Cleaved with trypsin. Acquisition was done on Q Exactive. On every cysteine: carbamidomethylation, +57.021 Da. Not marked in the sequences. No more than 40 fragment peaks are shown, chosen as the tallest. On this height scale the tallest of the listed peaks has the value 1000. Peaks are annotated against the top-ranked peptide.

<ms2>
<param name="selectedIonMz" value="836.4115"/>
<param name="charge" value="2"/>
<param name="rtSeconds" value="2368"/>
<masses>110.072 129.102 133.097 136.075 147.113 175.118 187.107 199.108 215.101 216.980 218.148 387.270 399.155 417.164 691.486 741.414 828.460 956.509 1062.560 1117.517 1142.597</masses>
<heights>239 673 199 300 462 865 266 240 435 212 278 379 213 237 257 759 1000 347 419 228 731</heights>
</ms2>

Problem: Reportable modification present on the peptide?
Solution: No modifications to list.

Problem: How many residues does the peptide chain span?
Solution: Its length is 16 residues.

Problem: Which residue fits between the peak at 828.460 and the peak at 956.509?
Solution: The difference is 128.049, which corresponds to glutamine (Q), residue mass 128.059.

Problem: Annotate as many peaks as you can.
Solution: 175.118 is y1+ | 387.270 is y3+ | 741.414 is y7+ | 828.460 is y8+ | 956.509 is y9+ | 1142.597 is y11+ | 215.101 is b2+ | 417.164 is b4+ | 399.155 is b4-H2O+ | 187.107 is a2+

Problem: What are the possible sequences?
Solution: VDSDLDAQSPAADLVR (prob. 99%)

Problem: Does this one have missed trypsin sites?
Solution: There are none.